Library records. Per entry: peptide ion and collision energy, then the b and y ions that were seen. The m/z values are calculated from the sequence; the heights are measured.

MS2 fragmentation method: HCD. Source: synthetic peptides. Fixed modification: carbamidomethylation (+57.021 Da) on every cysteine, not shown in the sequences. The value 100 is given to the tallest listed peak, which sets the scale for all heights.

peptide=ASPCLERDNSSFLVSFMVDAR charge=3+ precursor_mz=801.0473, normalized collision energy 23
159.076	3 "b2"
175.119	4 "y1"
246.156	13 "y2"
361.183	9 "y3"
460.251	23 "y4"
591.292	30 "y5"
609.264	3 "b11 2+"
682.799	19 "b12 2+"
738.360	47 "y6"
739.341	63 "b13 2+"
788.875	31 "b14 2+"
825.392	100 "y7"
832.391	14 "b15 2+"
924.461	58 "y8"
971.445	5 "b17 2+"
993.491	5 "y17 2+"
1037.545	18 "y9"
1122.033	5 "y19 2+"

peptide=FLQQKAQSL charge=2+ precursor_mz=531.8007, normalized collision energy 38
132.102	100 "y1"
219.134	94 "y2"
261.160	62 "b2"
347.193	11 "y3"
389.218	32 "b3"
418.230	4 "y4"
517.277	14 "b4"
546.325	87 "y5"
645.372	5 "b5"
674.383	37 "y6"
716.409	18 "b6"
802.442	28 "y7"
844.468	6 "b7"

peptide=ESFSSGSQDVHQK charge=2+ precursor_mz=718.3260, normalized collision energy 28
147.113	23 "y1"
217.082	27 "b2"
275.171	35 "y2"
364.150	17 "b3"
412.230	62 "y3"
421.212	5 "y7 2+"
449.723	6 "y8 2+"
451.182	14 "b4"
493.239	22 "y9 2+"
511.299	29 "y4"
536.755	44 "y10 2+"
538.214	4 "b5"
610.289	89 "y11 2+"
626.326	25 "y5"
645.273	8 "b12 2+"
653.805	33 "y12 2+"
754.384	22 "y6"
841.416	34 "y7"
898.438	100 "y8"
925.353	7 "b9"
985.470	87 "y9"
1024.422	6 "b10"
1072.502	81 "y10"
1161.481	20 "b11"
1219.570	15 "y11"
1289.539	8 "b12"

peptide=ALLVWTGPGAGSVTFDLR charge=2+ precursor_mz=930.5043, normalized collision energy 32
175.119	19 "y1"
185.128	37 "b2"
288.203	29 "y2"
298.213	100 "b3"
397.281	25 "b4"
403.230	4 "y3"
550.298	2 "y4"
560.293	12 "y11 2+"
583.360	11 "b5"
588.804	17 "y12 2+"
651.346	12 "y5"
684.408	9 "b6"
732.367	11 "y14 2+"
750.414	3 "y6"
837.446	8 "y7"
838.444	2 "y16 2+"
894.468	37 "y8"
965.505	9 "y9"
1022.527	4 "y10"
1119.579	75 "y11"
1176.601	82 "y12"
1277.648	70 "y13"
1463.728	39 "y14"
1562.796	4 "y15"

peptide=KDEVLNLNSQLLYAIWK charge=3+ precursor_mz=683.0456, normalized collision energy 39
147.113	21 "y1"
187.090	3 "b3 2+"
244.129	20 "b2"
293.166	1 "b5 2+"
333.192	100 "y2"
350.187	2 "b6 2+"
373.172	10 "b3"
406.729	2 "b7 2+"
446.276	24 "y3"
472.240	31 "b4"
507.267	11 "b9 2+"
517.313	32 "y4"
585.324	35 "b5"
627.838	2 "b11 2+"
680.377	45 "y5"
699.367	36 "b6"
793.461	35 "y6"
812.451	22 "b7"
906.545	19 "y7"
926.494	8 "b8"
1013.526	4 "b9"
1034.603	3 "y8"
1121.635	3 "y9"
1141.585	6 "b10"
1235.678	2 "y10"
1254.669	1 "b11"

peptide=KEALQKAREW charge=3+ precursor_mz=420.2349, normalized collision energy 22
205.097	4 "y1"
258.145	3 "b2"
281.143	2 "y4 2+"
285.666	2 "b5 2+"
329.182	3 "b3"
345.190	10 "y5 2+"
349.713	1 "b6 2+"
385.232	2 "b7 2+"
409.219	27 "y6 2+"
442.266	16 "b4"
463.283	2 "b8 2+"
465.761	5 "y7 2+"
490.241	8 "y3"
501.280	37 "y8 2+"
527.804	7 "b9 2+"
561.278	47 "y4"
565.801	100 "y9 2+"
570.325	7 "b5"
689.373	22 "y5"
698.420	2 "b6"
817.432	2 "y6"

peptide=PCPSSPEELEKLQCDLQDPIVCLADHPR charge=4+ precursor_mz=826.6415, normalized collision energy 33
175.119	6 "y1"
205.119	3 "y3 2+"
258.091	100 "b2"
262.632	1 "y4 2+"
272.172	25 "y2"
354.693	3 "y6 2+"
409.231	45 "y3"
434.708	9 "y7 2+"
442.175	4 "b4"
484.243	12 "y8 2+"
524.258	13 "y4"
529.208	9 "b5"
540.785	1 "y9 2+"
589.311	41 "y10 2+"
595.295	28 "y5"
646.824	6 "y11 2+"
684.329	3 "b12 2+"
708.379	22 "y6"
710.854	2 "y12 2+"
748.359	5 "b13 2+"
755.303	3 "b7"
767.396	2 "y13 2+"
824.909	2 "y14 2+"
828.374	1 "b14 2+"
868.409	53 "y7"
884.345	6 "b8"
885.887	11 "b15 2+"
904.925	3 "y15 2+"
925.786	3 "y23 3+"
942.429	4 "b16 2+"
954.797	1 "y24 3+"
967.478	44 "y8"
968.954	2 "y16 2+"
997.430	5 "b9"
1006.459	3 "b17 2+"
1011.465	3 "b26 3+"
1016.158	7 "y26 3+"
1025.496	2 "y17 2+"
1063.972	19 "b18 2+"
1080.562	6 "y9"
1089.543	3 "y18 2+"
1126.472	5 "b10"
1177.615	30 "y10"
1210.607	2 "y20 2+"
1254.567	2 "b11"
1292.642	12 "y11"
1388.176	3 "y23 2+"
1420.700	3 "y12"

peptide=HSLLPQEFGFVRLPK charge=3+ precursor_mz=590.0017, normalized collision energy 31
147.113	22 "y1"
225.098	19 "b2"
244.166	16 "y2"
338.182	9 "b3"
338.692	12 "b6 2+"
380.247	7 "y6 2+"
403.214	7 "b7 2+"
408.758	10 "y7 2+"
451.266	59 "b4"
482.292	23 "y8 2+"
505.259	8 "b9 2+"
513.351	7 "y4"
546.814	3 "y9 2+"
548.319	4 "b5"
610.843	7 "y10 2+"
612.419	10 "y5"
659.369	58 "y11 2+"
676.378	21 "b6"
706.378	9 "b12 2+"
715.911	16 "y12 2+"
759.488	9 "y6"
762.920	13 "b13 2+"
772.453	13 "y13 2+"
805.420	26 "b7"
815.969	14 "y14 2+"
816.509	53 "y7"
952.489	100 "b8"
963.577	20 "y8"
1092.620	9 "y9"

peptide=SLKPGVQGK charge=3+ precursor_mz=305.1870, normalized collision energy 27
147.113	9 "y1"
166.600	1 "y3 2+"
201.123	6 "b2"
204.134	15 "y2"
216.134	1 "y4 2+"
291.684	1 "b6 2+"
293.171	20 "y6 2+"
329.218	1 "b3"
332.193	14 "y3"
357.219	30 "y7 2+"
413.761	1 "y8 2+"
426.271	1 "b4"
431.261	4 "y4"
483.293	15 "b5"
488.283	16 "y5"
582.361	4 "b6"
585.336	100 "y6"
713.430	1 "y7"

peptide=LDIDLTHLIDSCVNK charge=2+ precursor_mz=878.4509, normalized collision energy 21
147.113	4 "y1"
229.118	3 "b2"
261.156	14 "y2"
342.202	3 "b3"
457.229	16 "b4"
520.255	5 "y4"
543.274	3 "y9 2+"
570.313	5 "b5"
593.798	3 "y10 2+"
607.287	43 "y5"
650.340	14 "y11 2+"
671.361	6 "b6"
707.853	18 "y12 2+"
722.314	21 "y6"
748.377	2 "b13 2+"
764.395	100 "y13 2+"
805.398	3 "b14 2+"
808.420	14 "b7"
821.909	6 "y14 2+"
835.398	26 "y7"
921.504	24 "b8"
948.482	18 "y8"
1034.588	18 "b9"
1085.541	24 "y9"
1149.615	37 "b10"
1186.589	19 "y10"
1236.647	4 "b11"
1299.673	5 "y11"
1396.678	4 "b12"
1414.699	3 "y12"
1495.746	13 "b13"
1609.789	5 "b14"

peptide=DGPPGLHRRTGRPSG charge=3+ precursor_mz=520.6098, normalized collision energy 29
173.056	8 "b2"
260.124	9 "y3"
270.108	14 "b3"
365.701	11 "y7 2+"
574.294	12 "y6"
597.334	17 "y11 2+"
645.861	100 "y12 2+"
650.853	12 "b12 2+"

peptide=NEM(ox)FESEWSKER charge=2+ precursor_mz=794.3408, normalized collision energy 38
175.119	53 "y1"
244.093	55 "b2"
304.162	18 "y2"
391.128	34 "b3"
432.257	15 "y3"
461.225	4 "y7 2+"
519.289	43 "y4"
525.746	6 "y8 2+"
538.197	4 "b4"
599.280	5 "y9 2+"
672.798	3 "y10 2+"
705.368	56 "y5"
834.410	25 "y6"
921.442	100 "y7"
1050.485	64 "y8"
1197.553	68 "y9"

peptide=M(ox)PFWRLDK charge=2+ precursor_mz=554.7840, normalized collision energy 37
147.113	61 "y1"
245.095	16 "b2"
262.140	19 "y2"
367.676	4 "b5 2+"
375.224	10 "y3"
392.164	13 "b3"
424.218	5 "b6 2+"
432.740	10 "y6 2+"
481.266	53 "y7 2+"
531.325	24 "y4"
717.404	100 "y5"
864.473	94 "y6"
961.525	65 "y7"